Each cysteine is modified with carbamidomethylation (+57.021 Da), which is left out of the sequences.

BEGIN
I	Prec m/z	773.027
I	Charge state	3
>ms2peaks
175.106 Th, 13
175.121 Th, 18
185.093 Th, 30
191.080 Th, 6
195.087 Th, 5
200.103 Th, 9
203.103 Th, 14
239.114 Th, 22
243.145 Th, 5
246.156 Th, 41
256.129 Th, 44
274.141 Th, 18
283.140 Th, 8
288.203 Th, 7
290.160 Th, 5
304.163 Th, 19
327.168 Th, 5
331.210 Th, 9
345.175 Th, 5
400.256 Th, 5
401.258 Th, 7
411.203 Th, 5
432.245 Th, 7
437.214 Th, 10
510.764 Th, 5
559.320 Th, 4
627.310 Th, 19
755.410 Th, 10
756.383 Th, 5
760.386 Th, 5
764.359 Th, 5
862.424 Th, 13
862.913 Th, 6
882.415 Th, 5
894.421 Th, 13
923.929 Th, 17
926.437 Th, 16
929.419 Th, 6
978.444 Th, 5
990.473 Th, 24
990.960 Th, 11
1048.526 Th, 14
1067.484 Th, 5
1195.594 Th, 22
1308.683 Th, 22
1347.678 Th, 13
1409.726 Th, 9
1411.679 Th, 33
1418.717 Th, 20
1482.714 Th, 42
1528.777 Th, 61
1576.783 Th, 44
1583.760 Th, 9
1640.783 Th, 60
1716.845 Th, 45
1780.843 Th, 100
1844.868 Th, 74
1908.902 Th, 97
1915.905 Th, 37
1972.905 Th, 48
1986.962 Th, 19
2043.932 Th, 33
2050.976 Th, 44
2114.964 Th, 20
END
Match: TTAAGAGM[Oxidation]GTAGAAGAPGM[Oxidation]RPPEER
Est. probability: 98%
Modified residues: oxidation on M8 and oxidation on M19 | Chemical formula: C92H153N31O35S2 | Bond coverage: 13 of 24 | Neutral mass: 2316.059 Da
Peak annotations:
175.106 a2
175.121 y1
185.093 b2-H2O
200.103 int AAG
203.103 b2
256.129 b3-H2O
274.141 b3
283.140 int GAPG
304.163 y2
327.168 b4-H2O
345.175 b4
627.310 y5
894.421 b21²⁺
978.444 y21-NH3²⁺
1067.484 y9-NH3
1347.678 y14-CH4SO
1411.679 y14
1418.717 y15-CH4SO
1482.714 y15
1576.783 y17-CH4SO
1583.760 y16
1640.783 y17
1780.843 y19-CH4SO
1844.868 y19
1908.902 y21-CH4SO
1915.905 y20
1972.905 y21
2043.932 y22
2050.976 y23-CH4SO
2114.964 y23

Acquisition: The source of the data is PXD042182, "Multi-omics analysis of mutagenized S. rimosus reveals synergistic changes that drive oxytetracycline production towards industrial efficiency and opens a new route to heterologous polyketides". Origin (species): Streptomyces rimosus subsp. rimosus. Sample conditions: material: cells. The proteins underwent trypsin digestion. Acquired on Q Exactive HF. Multiply charged fragments may be listed at their singly charged m/z, since the data were charge-deconvoluted.